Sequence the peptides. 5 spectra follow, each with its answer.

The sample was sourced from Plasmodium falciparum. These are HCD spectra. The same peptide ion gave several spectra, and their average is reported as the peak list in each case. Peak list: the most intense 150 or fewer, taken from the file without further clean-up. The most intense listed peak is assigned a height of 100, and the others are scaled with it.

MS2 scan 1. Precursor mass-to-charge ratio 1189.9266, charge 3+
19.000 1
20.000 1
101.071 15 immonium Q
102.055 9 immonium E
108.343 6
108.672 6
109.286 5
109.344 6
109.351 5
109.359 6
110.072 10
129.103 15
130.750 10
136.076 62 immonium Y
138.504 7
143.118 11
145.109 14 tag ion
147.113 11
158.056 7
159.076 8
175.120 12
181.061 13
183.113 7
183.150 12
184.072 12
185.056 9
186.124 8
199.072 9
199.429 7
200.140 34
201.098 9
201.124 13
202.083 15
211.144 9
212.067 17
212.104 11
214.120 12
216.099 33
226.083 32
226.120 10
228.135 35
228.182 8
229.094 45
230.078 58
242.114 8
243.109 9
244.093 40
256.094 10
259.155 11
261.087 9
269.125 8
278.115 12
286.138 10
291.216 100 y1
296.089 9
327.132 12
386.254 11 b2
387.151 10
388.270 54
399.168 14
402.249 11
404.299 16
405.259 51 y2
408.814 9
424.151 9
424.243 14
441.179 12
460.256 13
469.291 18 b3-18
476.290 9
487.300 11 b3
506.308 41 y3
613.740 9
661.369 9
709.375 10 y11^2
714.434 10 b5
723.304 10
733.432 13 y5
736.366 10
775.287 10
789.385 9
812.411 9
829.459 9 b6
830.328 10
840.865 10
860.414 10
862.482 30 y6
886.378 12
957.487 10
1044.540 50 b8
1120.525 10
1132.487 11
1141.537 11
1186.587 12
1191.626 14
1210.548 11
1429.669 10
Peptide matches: {"(itraq4)-QITLNDTNINESQGSDIYNIDNVENITNK(itraq4)": 0.90}
Formula: C144[13C]6H243N41[15N]2O57
Monoisotopic mass: 3566.7580 Da
Bonds covered: 11 of 28
Order taken from the database: Q1-I2, L4-N5, T7-N8, I9-Y18, N19-V23, N25-I26

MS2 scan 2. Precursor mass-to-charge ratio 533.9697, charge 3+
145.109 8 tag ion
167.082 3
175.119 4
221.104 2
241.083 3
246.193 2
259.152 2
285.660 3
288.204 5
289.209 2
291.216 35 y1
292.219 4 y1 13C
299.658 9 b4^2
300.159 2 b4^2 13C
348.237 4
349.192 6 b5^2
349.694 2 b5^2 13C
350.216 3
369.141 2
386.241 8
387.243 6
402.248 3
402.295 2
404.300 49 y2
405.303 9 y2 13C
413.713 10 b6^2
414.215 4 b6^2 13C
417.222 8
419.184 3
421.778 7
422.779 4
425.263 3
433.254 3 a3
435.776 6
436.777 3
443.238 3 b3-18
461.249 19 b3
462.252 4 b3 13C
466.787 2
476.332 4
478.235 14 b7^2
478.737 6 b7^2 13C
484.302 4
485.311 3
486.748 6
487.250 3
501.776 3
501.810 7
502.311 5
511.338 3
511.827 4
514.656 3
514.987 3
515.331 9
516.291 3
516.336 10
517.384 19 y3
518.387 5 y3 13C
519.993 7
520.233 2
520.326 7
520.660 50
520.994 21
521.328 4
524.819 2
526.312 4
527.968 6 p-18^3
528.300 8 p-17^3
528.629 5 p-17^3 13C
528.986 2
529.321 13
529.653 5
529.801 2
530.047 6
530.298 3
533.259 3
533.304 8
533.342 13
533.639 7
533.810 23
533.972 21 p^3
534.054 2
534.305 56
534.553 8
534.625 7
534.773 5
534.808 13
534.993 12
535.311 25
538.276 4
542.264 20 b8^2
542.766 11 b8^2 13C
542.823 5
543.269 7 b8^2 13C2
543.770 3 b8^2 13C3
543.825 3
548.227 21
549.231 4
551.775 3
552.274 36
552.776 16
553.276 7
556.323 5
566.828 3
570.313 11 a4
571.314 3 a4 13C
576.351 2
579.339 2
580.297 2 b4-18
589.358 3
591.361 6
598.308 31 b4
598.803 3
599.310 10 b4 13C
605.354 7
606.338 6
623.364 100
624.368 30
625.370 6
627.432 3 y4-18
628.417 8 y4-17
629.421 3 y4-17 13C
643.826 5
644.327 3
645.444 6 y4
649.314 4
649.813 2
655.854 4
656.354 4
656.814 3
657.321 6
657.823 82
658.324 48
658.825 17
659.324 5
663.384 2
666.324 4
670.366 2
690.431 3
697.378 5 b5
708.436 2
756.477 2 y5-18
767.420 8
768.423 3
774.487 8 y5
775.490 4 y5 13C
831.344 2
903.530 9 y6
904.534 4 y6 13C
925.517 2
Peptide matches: {"(itraq4)-STQHVEEQIIK(itraq4)": 0.99}
Formula: C64[13C]6H118N18[15N]2O22
Monoisotopic mass: 1598.8872 Da
Bonds covered: 8 of 10
Order taken from the database: S1-Q3

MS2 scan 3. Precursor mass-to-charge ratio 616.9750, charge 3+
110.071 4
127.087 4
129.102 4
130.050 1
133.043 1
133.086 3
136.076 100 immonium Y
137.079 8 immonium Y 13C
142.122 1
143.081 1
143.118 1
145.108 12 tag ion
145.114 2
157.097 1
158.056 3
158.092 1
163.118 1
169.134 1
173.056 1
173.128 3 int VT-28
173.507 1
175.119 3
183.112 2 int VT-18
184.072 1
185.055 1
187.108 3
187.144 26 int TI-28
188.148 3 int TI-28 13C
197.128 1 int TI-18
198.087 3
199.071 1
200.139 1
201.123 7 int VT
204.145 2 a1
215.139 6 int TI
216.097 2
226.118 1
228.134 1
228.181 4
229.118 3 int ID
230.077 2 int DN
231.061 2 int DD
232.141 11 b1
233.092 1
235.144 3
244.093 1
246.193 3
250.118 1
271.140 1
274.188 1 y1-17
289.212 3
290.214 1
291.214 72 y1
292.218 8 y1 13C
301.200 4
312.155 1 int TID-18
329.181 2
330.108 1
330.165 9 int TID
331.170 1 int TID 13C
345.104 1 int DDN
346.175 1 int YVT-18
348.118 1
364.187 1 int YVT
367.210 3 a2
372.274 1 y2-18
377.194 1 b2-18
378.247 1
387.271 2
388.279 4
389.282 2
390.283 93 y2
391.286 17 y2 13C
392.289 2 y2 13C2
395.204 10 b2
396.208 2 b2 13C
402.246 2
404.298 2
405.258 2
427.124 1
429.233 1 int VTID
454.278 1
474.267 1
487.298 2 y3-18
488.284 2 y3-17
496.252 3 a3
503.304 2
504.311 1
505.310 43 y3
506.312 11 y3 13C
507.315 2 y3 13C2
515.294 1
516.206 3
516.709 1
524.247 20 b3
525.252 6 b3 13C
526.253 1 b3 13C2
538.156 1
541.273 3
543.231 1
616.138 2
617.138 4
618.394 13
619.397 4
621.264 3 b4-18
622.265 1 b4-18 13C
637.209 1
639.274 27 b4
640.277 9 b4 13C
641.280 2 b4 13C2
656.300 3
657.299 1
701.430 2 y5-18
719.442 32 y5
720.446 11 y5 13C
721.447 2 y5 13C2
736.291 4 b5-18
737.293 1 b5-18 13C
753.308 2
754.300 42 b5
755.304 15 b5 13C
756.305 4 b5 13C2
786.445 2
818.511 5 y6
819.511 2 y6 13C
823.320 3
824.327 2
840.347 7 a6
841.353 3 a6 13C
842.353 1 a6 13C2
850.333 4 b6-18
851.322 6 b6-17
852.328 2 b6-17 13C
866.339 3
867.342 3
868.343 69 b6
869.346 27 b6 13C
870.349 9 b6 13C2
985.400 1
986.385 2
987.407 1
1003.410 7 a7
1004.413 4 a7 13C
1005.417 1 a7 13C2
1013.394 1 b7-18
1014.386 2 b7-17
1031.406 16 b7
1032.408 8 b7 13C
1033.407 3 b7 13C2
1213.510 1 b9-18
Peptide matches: {"(itraq4)-SYEDDNYVTIDVK(itraq4)": 0.99}
Formula: C76[13C]6H125N17[15N]2O29
Monoisotopic mass: 1847.9033 Da
Bonds covered: 11 of 12
Order taken from the database: T9-I10

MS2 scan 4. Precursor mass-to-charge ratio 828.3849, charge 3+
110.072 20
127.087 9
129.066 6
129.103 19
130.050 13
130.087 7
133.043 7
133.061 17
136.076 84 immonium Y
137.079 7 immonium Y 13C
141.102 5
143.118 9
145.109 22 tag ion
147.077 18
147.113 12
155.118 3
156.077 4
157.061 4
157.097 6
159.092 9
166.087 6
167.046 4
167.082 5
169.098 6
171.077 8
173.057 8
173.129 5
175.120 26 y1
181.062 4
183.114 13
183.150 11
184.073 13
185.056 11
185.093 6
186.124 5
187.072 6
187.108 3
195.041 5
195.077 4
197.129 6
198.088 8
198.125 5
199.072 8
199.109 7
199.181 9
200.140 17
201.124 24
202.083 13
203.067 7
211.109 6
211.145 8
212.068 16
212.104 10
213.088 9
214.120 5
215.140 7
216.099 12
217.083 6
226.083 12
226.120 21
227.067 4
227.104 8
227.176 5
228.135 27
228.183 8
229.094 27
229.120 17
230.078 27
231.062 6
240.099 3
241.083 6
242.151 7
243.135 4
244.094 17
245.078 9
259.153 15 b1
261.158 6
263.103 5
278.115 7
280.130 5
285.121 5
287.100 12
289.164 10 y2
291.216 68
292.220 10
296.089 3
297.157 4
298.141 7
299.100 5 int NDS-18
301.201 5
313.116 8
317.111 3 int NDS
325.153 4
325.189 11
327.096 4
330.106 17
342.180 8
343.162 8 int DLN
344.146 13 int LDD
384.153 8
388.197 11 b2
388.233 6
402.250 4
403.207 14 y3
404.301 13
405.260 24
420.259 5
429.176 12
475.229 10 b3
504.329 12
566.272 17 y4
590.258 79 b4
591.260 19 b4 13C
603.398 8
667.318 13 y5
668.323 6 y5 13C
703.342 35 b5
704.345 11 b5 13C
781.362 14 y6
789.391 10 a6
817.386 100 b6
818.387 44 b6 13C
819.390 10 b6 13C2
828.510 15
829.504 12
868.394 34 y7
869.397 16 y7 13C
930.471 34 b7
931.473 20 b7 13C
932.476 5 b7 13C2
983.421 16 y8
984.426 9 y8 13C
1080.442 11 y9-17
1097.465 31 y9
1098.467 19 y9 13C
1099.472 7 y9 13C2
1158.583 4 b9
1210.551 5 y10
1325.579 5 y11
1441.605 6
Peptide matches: {"(itraq4)-NESDLNLLDDINDSNTYNNR": 0.99}
Formula: C98[13C]3H159N30[15N]O42
Monoisotopic mass: 2482.1330 Da
Bonds covered: 18 of 19
Order taken from the database: L8-D9

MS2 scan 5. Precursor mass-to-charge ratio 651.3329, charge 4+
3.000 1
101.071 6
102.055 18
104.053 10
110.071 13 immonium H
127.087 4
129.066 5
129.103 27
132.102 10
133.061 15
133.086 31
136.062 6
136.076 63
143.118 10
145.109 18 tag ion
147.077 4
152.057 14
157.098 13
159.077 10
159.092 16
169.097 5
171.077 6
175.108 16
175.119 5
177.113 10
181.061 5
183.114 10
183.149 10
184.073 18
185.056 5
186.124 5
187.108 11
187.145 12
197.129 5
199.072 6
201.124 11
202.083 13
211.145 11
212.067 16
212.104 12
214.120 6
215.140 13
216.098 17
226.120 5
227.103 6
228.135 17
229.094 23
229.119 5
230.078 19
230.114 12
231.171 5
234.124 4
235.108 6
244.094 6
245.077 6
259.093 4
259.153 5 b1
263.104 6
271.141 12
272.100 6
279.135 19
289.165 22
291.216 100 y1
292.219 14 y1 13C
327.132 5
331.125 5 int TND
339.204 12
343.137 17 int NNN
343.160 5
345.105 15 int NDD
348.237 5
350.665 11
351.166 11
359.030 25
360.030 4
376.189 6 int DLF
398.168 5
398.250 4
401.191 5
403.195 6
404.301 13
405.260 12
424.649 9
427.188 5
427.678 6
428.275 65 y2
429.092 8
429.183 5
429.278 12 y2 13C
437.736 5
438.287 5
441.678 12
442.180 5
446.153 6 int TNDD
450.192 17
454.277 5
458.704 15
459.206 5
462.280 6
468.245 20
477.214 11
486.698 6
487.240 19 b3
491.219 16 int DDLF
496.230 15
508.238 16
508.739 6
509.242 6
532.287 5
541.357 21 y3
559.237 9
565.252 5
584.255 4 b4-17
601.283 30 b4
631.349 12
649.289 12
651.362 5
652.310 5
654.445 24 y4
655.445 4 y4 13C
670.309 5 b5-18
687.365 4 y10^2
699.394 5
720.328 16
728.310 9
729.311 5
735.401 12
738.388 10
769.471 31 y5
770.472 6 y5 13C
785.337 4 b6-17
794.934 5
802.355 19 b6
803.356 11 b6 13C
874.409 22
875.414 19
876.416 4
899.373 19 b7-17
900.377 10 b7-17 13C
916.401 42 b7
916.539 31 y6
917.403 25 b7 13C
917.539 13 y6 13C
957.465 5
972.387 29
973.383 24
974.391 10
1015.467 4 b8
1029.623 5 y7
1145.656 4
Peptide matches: {"(itraq4)-NNNNSNNVLTNDDLFDLLHK(itraq4)": 0.99}
Formula: C105[13C]6H176N32[15N]2O38
Monoisotopic mass: 2601.3027 Da
Bonds covered: 14 of 19
Order taken from the database: S5-N6, L9-T10, N11-D13